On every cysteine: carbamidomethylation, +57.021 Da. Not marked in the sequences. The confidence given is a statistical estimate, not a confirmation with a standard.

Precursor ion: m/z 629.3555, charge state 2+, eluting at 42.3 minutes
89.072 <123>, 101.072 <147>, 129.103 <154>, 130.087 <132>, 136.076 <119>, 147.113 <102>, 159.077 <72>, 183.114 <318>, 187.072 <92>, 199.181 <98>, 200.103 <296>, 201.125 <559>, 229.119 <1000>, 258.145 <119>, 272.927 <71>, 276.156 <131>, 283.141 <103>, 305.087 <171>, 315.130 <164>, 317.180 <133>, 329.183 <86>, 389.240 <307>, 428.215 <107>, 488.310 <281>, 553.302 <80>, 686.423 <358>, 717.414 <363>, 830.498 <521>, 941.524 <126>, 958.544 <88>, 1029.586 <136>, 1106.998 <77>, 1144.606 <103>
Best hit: LDAQLTQVLEK (prob. 99%)
Chemical formula: C55H96N14O19; Calculated monoisotopic mass: 1256.6976 Da; Error: -0.9 ppm; From protein: Biotin carboxylase (SMACR_09567, A0A8S8ZG96); Location: 850-860; Residues whose order the peaks leave open: T6-Q7
Peak annotations: 101.072 (imm. Q) | 129.103 (y1-18) | 130.087 (y1-17) | 147.113 (y1) | 159.077 (int. DA-28) | 187.072 (int. DA) | 200.103 (int. AQ) | 201.125 (a2) | 229.119 (b2) | 258.145 (y2-18) | 276.156 (y2) | 315.130 (int. DAQ) | 329.183 (int. TQV) | 389.240 (y3) | 428.215 (b4) | 488.310 (y4) | 717.414 (y6) | 830.498 (y7) | 941.524 (y8-17) | 958.544 (y8) | 1029.586 (y9) | 1144.606 (y10)

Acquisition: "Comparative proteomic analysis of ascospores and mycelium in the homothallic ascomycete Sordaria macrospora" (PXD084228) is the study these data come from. Species of origin: Sordaria macrospora. Conditions of this sample: genotype: wild type; medium: SWG medium. Digestion protease: trypsin. Acquired on Q Exactive HF with HCD.